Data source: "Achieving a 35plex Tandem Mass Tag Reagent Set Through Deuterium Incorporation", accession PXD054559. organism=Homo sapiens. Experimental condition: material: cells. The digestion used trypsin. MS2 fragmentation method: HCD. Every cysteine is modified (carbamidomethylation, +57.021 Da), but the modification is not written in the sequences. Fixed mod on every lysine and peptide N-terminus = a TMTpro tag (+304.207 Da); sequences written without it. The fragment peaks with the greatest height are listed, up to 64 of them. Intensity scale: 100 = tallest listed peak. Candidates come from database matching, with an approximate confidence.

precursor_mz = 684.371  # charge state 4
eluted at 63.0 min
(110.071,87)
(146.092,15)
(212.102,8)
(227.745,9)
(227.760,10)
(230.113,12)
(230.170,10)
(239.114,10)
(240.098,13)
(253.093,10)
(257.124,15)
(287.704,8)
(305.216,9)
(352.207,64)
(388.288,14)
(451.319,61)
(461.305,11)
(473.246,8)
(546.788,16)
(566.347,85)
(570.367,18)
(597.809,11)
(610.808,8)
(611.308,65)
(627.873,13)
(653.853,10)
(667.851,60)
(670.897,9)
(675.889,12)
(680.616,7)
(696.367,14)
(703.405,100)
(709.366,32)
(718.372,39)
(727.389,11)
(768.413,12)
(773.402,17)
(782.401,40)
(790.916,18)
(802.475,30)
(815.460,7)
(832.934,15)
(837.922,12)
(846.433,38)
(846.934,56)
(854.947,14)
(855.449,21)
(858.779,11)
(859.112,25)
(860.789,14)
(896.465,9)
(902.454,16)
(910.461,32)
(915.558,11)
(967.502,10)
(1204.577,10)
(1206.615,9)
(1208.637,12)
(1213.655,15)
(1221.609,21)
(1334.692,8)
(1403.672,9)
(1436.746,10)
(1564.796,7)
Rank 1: LREEMEEITQQQLVHDK
P(correct): 99%
Mods: only the fixed ones
Theoretical neutral mass: 2733.4617 Da
Backbone bonds with an ion: 12 of 16
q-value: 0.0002
Organism: Homo sapiens
Neutral mass: 2733.455 Da
Order not fixed by the main ion series: L1-R2, E3-E6
Peaks accounted for: 110.071 is immonium H, 212.102 is internal-TQ-H2O, 230.113 is internal-TQ, 253.093 is internal-HD, 257.124 is internal-QQ, 287.704 is b2++, 305.216 is cleaved tag, 352.207 is y3++, 451.319 is y1, 546.788 is b6++, 566.347 is y2, 611.308 is b7++, 667.851 is b8++, 703.405 is y3, 709.366 is b9-H2O++, 718.372 is b9++, 773.402 is b10-H2O++, 782.401 is b10++, 802.475 is y4, 815.460 is b4-NH3, 837.922 is b11-NH3++, 846.433 is b11++, 846.934 is b11++ M+1, 910.461 is b12++, 915.558 is y5, 1204.577 is b7-NH3, 1221.609 is b7, 1334.692 is b8